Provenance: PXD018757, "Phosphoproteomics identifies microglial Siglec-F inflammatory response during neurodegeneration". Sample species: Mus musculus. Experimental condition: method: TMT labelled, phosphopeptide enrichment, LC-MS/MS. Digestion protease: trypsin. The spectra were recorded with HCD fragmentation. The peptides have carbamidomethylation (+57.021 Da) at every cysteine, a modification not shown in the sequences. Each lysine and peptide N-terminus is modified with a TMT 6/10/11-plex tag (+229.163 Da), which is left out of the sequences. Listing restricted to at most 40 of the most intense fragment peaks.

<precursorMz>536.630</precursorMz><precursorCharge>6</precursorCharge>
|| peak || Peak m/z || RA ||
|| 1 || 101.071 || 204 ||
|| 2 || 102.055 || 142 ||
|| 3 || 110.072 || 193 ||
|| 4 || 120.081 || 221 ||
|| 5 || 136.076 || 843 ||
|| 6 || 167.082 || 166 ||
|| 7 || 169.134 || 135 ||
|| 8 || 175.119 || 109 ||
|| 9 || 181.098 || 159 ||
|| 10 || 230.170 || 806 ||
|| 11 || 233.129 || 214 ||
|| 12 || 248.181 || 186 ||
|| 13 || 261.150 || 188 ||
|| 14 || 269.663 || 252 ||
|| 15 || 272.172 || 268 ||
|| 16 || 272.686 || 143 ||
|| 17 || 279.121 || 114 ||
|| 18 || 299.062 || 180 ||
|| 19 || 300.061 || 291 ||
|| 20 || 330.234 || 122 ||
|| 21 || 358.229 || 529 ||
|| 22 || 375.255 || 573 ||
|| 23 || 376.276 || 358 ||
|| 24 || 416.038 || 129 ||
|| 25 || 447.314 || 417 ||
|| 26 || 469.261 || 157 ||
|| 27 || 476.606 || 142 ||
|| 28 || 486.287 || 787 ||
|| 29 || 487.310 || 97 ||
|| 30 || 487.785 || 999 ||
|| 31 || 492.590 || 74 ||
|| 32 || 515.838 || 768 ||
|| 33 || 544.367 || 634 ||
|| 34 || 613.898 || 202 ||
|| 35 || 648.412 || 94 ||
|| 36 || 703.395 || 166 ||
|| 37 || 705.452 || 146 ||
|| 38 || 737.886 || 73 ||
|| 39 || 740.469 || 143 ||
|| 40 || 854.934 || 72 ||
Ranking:
* QQPYQM(ox)RPSLYALS(ph)PVKEPAK	secure, 98%
Modified residues: oxidation on M6 and phosphorylation on S14
Molecular formula: C134[13C]12H236N32[15N]3O41PS
Calculated monoisotopic mass: 3213.7230 Da
Matched intensity: 57%
Order not fixed by the main ion series: P3-L10, Y11-A12, L13-S14, P15-V16, K17-E18
Assignments: 376.276 is y1; 447.314 is y2; 544.367 is y3; 272.686 is y3 2+; 515.838 is y5 2+; 613.898 is y7 2+; 358.229 is b1; 486.287 is b2; 737.886 is b10 2+; 854.934 is b12 2+; 648.412 is y8-H3PO4 2+; 740.469 is y10-H3PO4 2+; 469.261 is b2-NH3; 330.234 is a1; 487.310 is internal-KE; 101.071 is imm. Q; 102.055 is imm. E; 136.076 is imm. Y; 230.170 is whole tag